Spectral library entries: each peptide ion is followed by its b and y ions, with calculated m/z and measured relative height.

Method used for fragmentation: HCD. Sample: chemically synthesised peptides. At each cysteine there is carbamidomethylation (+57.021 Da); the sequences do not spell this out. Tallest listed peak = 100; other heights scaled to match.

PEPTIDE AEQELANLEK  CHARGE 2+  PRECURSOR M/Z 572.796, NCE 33
147.113 27 y1
201.087 65 b2
276.155 28 y2
329.146 23 b3
344.205 5 y6^2+
389.239 32 y3
458.188 14 b4
472.756 1 y8^2+
503.282 53 y4
571.272 2 b5
574.320 100 y5
642.309 1 b6
687.404 68 y6
816.446 57 y7
944.505 32 y8
1073.547 2 y9

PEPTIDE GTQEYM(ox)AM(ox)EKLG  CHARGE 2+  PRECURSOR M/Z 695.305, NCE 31
159.076 50 b2
189.123 35 y2
287.135 33 b3
317.218 53 y3
416.178 54 b4
446.261 29 y4
487.720 17 y8^2+
579.241 21 b5
593.296 36 y5
616.270 34 y10^2+
664.333 72 y6
726.276 17 b6
797.313 7 b7
811.369 81 y7
974.432 100 y8
1073.391 10 b9
1103.475 78 y9
1231.533 16 y10

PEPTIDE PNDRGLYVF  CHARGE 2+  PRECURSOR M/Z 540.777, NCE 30
166.086 51 y1
212.103 3 b2
265.155 19 y2
327.130 1 b3
327.172 10 b6^2+
408.704 64 b7^2+
458.238 15 b8^2+
483.231 3 b4
653.337 25 b6
754.425 2 y6
816.400 100 b7
869.452 4 y7
915.468 34 b8
983.495 9 y8

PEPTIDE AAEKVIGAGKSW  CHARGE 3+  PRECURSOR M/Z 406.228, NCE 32
143.081 47 b2
205.097 45 y1
272.124 12 b3
274.645 6 y5^2+
292.129 56 y2
400.219 25 b4
420.224 26 y3
463.277 11 b10^2+
473.279 12 y9^2+
477.246 63 y4
499.287 88 b5
537.801 5 y10^2+
548.283 26 y5
605.304 100 y6
669.393 10 b7
718.388 49 y7
817.457 21 y8
945.552 5 y9

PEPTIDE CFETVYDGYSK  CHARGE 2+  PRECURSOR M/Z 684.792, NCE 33
147.113 26 y1
234.145 47 y2
308.106 94 b2
397.208 18 y3
437.149 58 b3
454.230 88 y4
538.197 10 b4
569.257 52 y5
637.265 3 b5
732.320 100 y6
800.328 3 b6
831.388 48 y7
932.436 80 y8
1061.479 84 y9
1208.547 13 y10

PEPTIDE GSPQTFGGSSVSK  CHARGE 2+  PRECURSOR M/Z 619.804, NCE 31
145.061 2 b2
147.113 4 y1
234.145 13 y2
333.213 2 y3
370.172 3 b4
420.245 3 y4
471.220 3 b5
507.277 3 y5
547.777 100 y11^2+
564.299 7 y6
591.293 2 y12^2+
618.288 3 b6
621.320 35 y7
768.389 33 y8
869.436 68 y9
997.495 13 y10
1094.548 6 y11

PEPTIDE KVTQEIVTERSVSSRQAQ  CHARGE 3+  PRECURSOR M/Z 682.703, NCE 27
147.076 3 y1
228.171 10 b2
329.218 3 b3
509.773 3 y9^2+
586.320 2 b5
592.835 2 b10^2+
624.818 5 y11^2+
674.352 10 y12^2+
676.337 3 y6
730.894 14 y13^2+
775.406 2 y7
795.416 19 y14^2+
859.445 15 y15^2+
862.438 2 y8
909.969 100 y16^2+
959.503 37 y17^2+

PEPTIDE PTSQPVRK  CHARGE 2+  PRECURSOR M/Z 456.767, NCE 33
147.113 39 y1
199.108 28 b2
357.716 11 y6^2+
408.240 11 y7^2+
499.335 84 y4
627.394 34 y5
714.426 97 y6
815.473 100 y7

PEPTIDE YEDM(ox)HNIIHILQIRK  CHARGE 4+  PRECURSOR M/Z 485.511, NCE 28
147.113 16 y1
293.113 20 b2
303.214 2 y2
329.224 6 y5^2+
346.621 2 b5^2+
385.766 14 y6^2+
390.506 3 b9^3+
403.642 3 b6^2+
408.140 8 b3
416.298 6 y3
454.295 21 y7^2+
460.184 2 b7^2+
462.289 8 y11^3+
465.896 3 b11^3+
510.837 9 y8^2+
511.301 32 y12^3+
544.357 27 y4
549.643 100 y13^3+
567.380 8 y9^2+
585.256 30 b9^2+
592.658 78 y14^3+
624.401 15 y10^2+
641.798 4 b10^2+
657.441 33 y5
692.234 2 b5
692.930 10 y11^2+
770.525 11 y6
806.277 2 b6
907.584 4 y7
1032.446 6 b8

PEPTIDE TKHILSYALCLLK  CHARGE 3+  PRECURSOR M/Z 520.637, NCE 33
147.113 23 y1
230.150 10 b2
240.650 4 b4^2+
260.197 25 y2
267.159 4 y4^2+
297.192 10 b5^2+
323.701 8 y5^2+
340.708 8 b6^2+
359.220 4 y6^2+
367.209 19 b3
373.281 17 y3
422.240 8 b7^2+
440.752 4 y7^2+
457.758 10 b8^2+
480.293 48 b4
514.300 6 b9^2+
533.312 77 y4
593.377 13 b5
594.316 6 b10^2+
646.396 96 y5
650.858 2 b11^2+
665.881 8 y11^2+
680.409 13 b6
717.433 100 y6
843.472 6 b7
880.496 31 y7
914.509 13 b8
967.528 42 y8
1027.594 4 b9
1080.612 6 y9
1187.624 2 b10
1193.696 2 y10